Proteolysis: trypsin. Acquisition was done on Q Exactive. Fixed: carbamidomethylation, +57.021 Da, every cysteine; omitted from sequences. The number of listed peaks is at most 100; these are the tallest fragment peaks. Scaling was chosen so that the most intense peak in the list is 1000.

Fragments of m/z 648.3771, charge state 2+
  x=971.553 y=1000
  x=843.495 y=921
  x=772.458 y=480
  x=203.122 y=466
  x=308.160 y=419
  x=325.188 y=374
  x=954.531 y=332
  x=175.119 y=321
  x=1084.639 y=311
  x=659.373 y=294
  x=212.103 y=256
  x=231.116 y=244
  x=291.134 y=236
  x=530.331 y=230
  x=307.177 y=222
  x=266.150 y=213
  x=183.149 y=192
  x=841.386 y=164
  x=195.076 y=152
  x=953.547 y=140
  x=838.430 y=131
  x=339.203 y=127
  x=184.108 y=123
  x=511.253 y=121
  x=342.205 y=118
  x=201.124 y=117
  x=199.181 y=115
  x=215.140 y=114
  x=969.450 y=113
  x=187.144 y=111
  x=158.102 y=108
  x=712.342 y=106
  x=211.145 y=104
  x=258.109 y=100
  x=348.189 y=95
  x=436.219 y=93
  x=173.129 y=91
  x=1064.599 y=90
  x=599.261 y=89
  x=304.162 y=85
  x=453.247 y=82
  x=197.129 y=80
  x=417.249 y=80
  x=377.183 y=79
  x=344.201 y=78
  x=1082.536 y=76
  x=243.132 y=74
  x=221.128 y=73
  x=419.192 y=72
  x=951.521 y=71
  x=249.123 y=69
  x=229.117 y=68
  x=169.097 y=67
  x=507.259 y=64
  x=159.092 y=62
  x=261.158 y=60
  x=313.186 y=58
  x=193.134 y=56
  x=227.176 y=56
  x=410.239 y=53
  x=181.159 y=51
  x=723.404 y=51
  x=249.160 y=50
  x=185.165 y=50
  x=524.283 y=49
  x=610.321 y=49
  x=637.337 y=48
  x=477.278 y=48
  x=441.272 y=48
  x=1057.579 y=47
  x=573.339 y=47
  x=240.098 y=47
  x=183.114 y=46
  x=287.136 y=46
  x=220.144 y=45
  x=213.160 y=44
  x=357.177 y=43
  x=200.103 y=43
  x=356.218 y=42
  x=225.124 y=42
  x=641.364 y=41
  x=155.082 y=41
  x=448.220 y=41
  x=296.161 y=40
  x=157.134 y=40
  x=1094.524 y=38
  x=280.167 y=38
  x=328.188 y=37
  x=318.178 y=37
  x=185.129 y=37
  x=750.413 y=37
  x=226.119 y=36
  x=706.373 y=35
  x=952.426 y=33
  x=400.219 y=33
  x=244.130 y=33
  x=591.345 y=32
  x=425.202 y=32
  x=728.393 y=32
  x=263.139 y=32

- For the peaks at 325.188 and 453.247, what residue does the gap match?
  The gap comes to 128.059. The residue that fits is glutamine (Q), residue mass 128.059.

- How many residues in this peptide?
  Residues: 11.

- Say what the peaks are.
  [(157.13, "int AL-CO"), (175.12, "y1"), (183.15, "int PL-CO"), (184.11, "a2"), (185.13, "int AL"), (195.08, "b2-NH3"), (199.18, "int LI-CO"), (200.10, "int QA"), (211.15, "int PL"), (212.10, "b2"), (215.14, "int LE-CO"), (225.12, "int LE-H2O"), (227.18, "int LI"), (243.13, "int LE"), (287.14, "y2-NH3"), (304.16, "y2"), (307.18, "b3-H2O"), (308.16, "b3-NH3"), (313.19, "int LQA"), (325.19, "b3"), (339.20, "int PLQ"), (356.22, "int LEL"), (400.22, "y3-NH3"), (410.24, "int PLQA"), (417.25, "y3"), (436.22, "b4-NH3"), (453.25, "b4"), (477.28, "y8-H2O^2+"), (507.26, "b5-NH3"), (524.28, "b5"), (530.33, "y4"), (591.35, "y10^2+"), (641.36, "y5-H2O"), (659.37, "y5"), (772.46, "y6"), (843.50, "y7"), (953.55, "y8-H2O"), (954.53, "y8-NH3"), (971.55, "y8"), (1084.64, "y9")]

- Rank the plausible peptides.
  NPLQALELIER
Assignment confidence: very high

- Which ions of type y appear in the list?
  y1, y2, y3, y4, y5, y6, y7, y8, y9 and y10.

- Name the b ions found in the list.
  b2, b3, b4 and b5.

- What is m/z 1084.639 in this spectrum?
  m/z 1084.639 is identified as y9, representing the last 9 residues (LQALELIER), charge 1+.

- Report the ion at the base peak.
  The ion y8 gives the peak at m/z 971.553; it corresponds to the last 8 residues (QALELIER), charge 1+.